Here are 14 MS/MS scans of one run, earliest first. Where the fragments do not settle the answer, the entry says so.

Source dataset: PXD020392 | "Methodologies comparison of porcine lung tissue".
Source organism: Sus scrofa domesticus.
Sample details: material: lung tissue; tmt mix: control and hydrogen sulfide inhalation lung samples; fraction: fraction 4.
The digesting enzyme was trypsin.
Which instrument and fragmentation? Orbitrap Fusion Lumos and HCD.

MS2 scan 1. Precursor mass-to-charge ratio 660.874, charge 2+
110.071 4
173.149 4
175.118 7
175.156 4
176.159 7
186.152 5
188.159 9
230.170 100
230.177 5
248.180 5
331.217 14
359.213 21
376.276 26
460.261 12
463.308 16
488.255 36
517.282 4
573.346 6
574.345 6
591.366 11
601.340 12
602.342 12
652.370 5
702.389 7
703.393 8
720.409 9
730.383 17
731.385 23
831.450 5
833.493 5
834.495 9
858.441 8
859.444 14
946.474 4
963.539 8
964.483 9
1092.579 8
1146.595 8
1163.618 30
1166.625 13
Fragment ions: 230.170: cleaved tag; 331.217: a1; 359.213: b1; 376.276: y1; 460.261: a2; 463.308: y2; 488.255: b2; 573.346: a3; 574.345: y3-NH3; 591.366: y3; 601.340: b3; 702.389: a4; 720.409: y4; 730.383: b4; 833.493: y5; 858.441: b5
Best candidate: [+229.1629]-EELEQSK[+229.1629] (0.99)

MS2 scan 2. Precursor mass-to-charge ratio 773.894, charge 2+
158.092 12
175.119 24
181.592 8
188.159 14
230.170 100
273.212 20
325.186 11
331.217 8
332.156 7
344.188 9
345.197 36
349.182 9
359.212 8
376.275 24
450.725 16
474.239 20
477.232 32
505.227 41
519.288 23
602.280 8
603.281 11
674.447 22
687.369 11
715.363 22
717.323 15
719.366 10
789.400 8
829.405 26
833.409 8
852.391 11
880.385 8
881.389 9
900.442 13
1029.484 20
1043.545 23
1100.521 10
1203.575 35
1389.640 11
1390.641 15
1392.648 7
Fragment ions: 230.170: cleaved tag; 331.217: a1; 359.212: b1; 376.275: y1; 474.239: b2; 603.281: b3; 717.323: b4; 852.391: a5; 880.385: b5; 881.389: b5 isotope
Best candidate: [+229.1629]-EDENYYQK[+229.1629] (0.90)
Further peaks fit a co-eluting peptide: [+229.1629]-DC[+57.0215]PLNAEAVSSR, 2+, precursor 774.39. Ions: 175.119: y1; 349.182: y3; 505.227: b2; 519.288: y5; 602.280: b3; 715.363: b4; 719.366: y7; 829.405: b5; 833.409: y8; 900.442: b6; 1029.484: b7; 1043.545: y10; 1100.521: b8; 1203.575: y11

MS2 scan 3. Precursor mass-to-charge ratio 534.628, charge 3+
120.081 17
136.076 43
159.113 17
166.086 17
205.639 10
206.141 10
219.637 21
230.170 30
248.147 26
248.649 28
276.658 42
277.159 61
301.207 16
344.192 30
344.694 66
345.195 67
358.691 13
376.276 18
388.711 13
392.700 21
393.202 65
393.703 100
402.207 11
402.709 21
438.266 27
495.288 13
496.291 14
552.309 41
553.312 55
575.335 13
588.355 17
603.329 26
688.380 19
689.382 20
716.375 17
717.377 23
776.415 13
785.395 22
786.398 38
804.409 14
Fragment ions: 230.170: cleaved tag; 376.276: y1; 575.335: a4; 588.355: y3; 603.329: b4
Best candidate: [+229.1629]-STGQPWQPDK[+229.1629] (0.90)

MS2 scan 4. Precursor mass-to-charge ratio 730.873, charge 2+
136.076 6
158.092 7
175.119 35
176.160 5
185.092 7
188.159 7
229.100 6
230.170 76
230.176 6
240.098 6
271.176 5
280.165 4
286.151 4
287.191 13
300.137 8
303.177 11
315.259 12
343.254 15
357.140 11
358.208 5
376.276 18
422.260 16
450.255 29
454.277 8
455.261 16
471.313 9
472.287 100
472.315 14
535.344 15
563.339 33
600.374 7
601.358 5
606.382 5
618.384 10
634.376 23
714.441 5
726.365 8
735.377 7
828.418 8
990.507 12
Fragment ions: 136.076: immonium Y; 158.092: y1-NH3; 175.119: y1; 230.170: cleaved tag; 726.365: b4; 735.377: y6
Best candidate: [+229.1629]-YFADTQPAYR (0.60)

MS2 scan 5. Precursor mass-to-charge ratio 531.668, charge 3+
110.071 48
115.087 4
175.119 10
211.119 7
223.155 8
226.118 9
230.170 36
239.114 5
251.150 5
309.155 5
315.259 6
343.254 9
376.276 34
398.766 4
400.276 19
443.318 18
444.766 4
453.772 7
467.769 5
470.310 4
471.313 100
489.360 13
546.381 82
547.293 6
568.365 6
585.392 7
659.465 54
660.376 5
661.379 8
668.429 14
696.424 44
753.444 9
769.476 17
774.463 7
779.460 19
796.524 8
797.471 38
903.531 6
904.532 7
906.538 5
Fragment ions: 110.071: immonium H; 211.119: internal TH-CO; 223.155: internal HL-CO; 226.118: internal PQ; 230.170: cleaved tag; 239.114: internal TH; 251.150: internal HL; 315.259: a1; 343.254: b1; 376.276: y1; 398.766: y5++; 400.276: b2; 443.318: a3; 467.769: b7++; 471.313: b3; 489.360: y2; 546.381: y3; 568.365: b4; 659.465: y4; 668.429: a5; 696.424: b5; 769.476: a6; 779.460: b6-H2O; 796.524: y5; 797.471: b6
Best candidate: [+229.1629]-LGAPQTHLGLK[+229.1629] (0.99)

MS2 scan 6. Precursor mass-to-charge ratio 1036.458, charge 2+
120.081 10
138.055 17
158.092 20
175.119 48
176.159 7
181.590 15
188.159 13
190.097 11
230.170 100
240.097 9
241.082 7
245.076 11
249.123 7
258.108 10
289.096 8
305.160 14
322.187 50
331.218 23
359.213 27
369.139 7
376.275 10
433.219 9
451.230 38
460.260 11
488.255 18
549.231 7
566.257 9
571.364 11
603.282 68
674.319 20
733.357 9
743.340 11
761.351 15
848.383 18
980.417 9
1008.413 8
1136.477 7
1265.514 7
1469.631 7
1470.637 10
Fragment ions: 120.081: immonium F; 158.092: y1-NH3; 175.119: y1; 230.170: cleaved tag; 240.097: internal QE-H2O; 245.076: internal ED; 258.108: internal QE; 289.096: internal C[+57.0215]Q; 305.160: y2-NH3; 322.187: y2; 331.218: a1; 359.213: b1; 433.219: y3-H2O; 451.230: y3; 460.260: a2; 488.255: b2; 549.231: y4-NH3; 566.257: y4; 603.282: b3; 674.319: b4; 733.357: a5; 743.340: b5-H2O; 761.351: b5; 848.383: b6; 980.417: a7; 1008.413: b7; 1136.477: b8; 1265.514: b9; 1469.631: y12; 1470.637: y12 isotope
Best candidate: [+229.1629]-EEDASSC[+57.0215]QEQLDEFR (0.99)

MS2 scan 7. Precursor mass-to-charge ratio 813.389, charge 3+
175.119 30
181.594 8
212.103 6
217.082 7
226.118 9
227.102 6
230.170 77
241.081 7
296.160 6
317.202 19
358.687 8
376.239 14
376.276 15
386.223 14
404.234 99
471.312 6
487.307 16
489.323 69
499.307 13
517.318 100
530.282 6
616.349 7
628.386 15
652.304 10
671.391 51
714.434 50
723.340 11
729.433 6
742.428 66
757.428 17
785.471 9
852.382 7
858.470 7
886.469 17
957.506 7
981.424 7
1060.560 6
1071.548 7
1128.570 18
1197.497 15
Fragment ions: 175.119: y1; 230.170: cleaved tag; 628.386: b3; 652.304: y5; 723.340: y6; 729.433: a4; 757.428: b4; 852.382: y7; 858.470: a5; 886.469: b5; 957.506: b6; 981.424: y8; 1071.548: b8; 1128.570: b9; 1197.497: y10
Best candidate: [+42.0106]-VEK[+229.1629]EEAGGGISEEEAAQYDR (0.99)

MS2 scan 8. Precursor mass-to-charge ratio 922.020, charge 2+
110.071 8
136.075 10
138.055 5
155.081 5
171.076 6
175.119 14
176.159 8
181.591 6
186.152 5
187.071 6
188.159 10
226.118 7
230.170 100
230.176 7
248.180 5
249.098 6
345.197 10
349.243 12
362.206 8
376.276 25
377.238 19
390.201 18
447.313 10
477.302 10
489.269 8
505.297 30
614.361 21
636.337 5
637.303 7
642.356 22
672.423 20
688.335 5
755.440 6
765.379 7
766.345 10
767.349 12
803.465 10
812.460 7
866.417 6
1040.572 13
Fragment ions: 110.071: immonium H; 226.118: internal PQ; 230.170: cleaved tag; 349.243: a1; 376.276: y1; 377.238: b1; 447.313: y2; 477.302: a2; 505.297: b2; 614.361: a3; 642.356: b3; 672.423: y4; 755.440: b4; 803.465: y5; 812.460: b5; 1040.572: b7
Best candidate: [+229.1629]-FQHLGLDMPQAK[+229.1629] (0.90)

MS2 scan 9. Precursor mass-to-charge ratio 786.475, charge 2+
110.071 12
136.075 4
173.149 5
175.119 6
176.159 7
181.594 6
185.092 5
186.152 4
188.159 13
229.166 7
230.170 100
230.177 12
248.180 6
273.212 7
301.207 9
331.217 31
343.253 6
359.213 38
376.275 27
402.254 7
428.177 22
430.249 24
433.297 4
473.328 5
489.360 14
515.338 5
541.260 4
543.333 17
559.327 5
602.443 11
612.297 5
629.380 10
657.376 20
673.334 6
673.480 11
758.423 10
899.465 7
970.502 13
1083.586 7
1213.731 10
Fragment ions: 230.170: cleaved tag; 331.217: a1; 359.213: b1; 376.275: y1; 428.177: internal PSGAD; 489.360: y2; 541.260: internal PSGADI; 602.443: y3; 673.480: y4; 899.465: b7; 970.502: b8; 1083.586: b9; 1213.731: y10
Best candidate: [+229.1629]-EPSGADIALLK[+229.1629] (0.99)

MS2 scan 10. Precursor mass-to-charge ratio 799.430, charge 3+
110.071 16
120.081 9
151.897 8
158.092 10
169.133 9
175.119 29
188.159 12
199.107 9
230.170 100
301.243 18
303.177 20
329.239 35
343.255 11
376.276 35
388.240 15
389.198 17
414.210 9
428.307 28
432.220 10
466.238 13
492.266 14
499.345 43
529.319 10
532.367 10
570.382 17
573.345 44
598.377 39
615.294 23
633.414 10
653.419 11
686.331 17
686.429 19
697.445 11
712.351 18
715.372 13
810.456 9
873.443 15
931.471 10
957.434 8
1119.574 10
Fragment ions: 120.081: immonium F; 230.170: cleaved tag; 376.276: y1; 388.240: b2; 532.367: y3; 570.382: a4; 598.377: b4; 633.414: y4; 810.456: b6
Best candidate: [+229.1629]-GTPIPDSSTSLGSGEFTGVK[+229.1629] via the M+1 peak (0.90)
Further peaks fit a co-eluting peptide: [+229.1629]-FDYGMNQPTQLSAPEGGSIR, 3+, precursor 799.73. Ions: 175.119: y1; 492.266: b2; 712.351: b4; 715.372: y7; 873.443: y9; 957.434: b6

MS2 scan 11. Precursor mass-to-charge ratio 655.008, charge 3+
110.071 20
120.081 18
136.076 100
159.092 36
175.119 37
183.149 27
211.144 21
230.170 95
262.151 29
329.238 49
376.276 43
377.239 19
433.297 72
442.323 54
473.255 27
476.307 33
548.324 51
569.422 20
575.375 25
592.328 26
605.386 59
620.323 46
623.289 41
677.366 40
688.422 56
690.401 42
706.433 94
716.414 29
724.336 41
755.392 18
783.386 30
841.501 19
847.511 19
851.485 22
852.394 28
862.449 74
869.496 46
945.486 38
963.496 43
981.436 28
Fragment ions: 136.076: immonium Y; 175.119: y1; 230.170: cleaved tag; 329.238: b1; 442.323: b2; 605.386: b3; 623.289: y5; 688.422: b4-H2O; 706.433: b4; 724.336: y6; 841.501: a5; 851.485: b5-H2O; 852.394: y7; 869.496: b5; 981.436: y8
Best candidate: [+229.1629]-VIYTYLEQTGNNYR (0.99)

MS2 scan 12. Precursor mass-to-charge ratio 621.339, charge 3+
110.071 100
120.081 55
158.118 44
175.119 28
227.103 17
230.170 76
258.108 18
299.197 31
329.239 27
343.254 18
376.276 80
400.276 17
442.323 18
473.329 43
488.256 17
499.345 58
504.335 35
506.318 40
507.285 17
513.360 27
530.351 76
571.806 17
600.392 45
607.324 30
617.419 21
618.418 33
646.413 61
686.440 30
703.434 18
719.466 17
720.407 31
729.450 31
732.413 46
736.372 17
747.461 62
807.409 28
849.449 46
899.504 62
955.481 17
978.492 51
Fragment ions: 110.071: immonium H; 120.081: immonium F; 175.119: y1; 230.170: cleaved tag; 329.239: b1; 442.323: b2; 499.345: b3; 507.285: b7++; 571.806: b8++; 607.324: y5; 618.418: a4; 646.413: b4; 719.466: a5; 720.407: y6; 729.450: b5-H2O; 747.461: b5; 849.449: y7; 978.492: y8
Best candidate: [+229.1629]-VLGFTHEEITSMLR (0.99)

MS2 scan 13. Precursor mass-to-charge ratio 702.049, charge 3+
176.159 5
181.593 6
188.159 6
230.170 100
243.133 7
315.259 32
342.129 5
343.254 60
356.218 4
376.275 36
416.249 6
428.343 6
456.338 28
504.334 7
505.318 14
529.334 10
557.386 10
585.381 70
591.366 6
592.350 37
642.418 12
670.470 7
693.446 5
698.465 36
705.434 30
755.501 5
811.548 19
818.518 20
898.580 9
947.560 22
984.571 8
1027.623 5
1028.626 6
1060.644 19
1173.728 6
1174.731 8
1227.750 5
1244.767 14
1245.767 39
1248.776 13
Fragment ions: 230.170: cleaved tag; 376.275: y1; 416.249: b1; 504.334: y3; 529.334: b2; 591.366: y4; 642.418: b3; 755.501: b4; 984.571: b6
Best candidate: [+229.1629]-WLLLNDPEDTSSGAK[+229.1629] (0.90)
Further peaks fit a co-eluting peptide: [+229.1629]-LIEILSEK[+229.1629], 2+, precursor 701.95. Ions: 456.338: b2; 505.318: y2; 585.381: b3; 592.350: y3; 698.465: b4; 705.434: y4; 811.548: b5; 818.518: y5; 898.580: b6; 947.560: y6; 1027.623: b7; 1060.644: y7

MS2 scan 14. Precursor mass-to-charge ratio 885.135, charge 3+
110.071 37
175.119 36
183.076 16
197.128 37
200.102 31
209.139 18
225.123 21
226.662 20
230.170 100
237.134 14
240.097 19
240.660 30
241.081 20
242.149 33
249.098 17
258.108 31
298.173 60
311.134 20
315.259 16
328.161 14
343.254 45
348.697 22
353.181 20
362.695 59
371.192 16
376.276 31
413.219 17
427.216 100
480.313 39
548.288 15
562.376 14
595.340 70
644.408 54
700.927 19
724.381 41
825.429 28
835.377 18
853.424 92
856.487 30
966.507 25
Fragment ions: 230.170: cleaved tag; 376.276: y1; 562.376: y3; 835.377: b6
Best candidate: [+229.1629]-DDNGFGLTVSGDNPVFVQSVK[+229.1629] (0.60) or [+229.1629]-LELERK[+229.1629]LYEC[+57.0215]NPSDIC[+57.0215]R (0.05)
Further peaks fit a co-eluting peptide: [+229.1629]-LHDEEIQELQAQIQEQHVQIDM[+15.9949]DVSK[+229.1629]PDLTAALR, 5+, precursor 883.86. Ions: 175.119: y1; 480.313: b2; 595.340: b3; 644.408: y6; 724.381: b4; 853.424: b5; 856.487: y8; 966.507: b6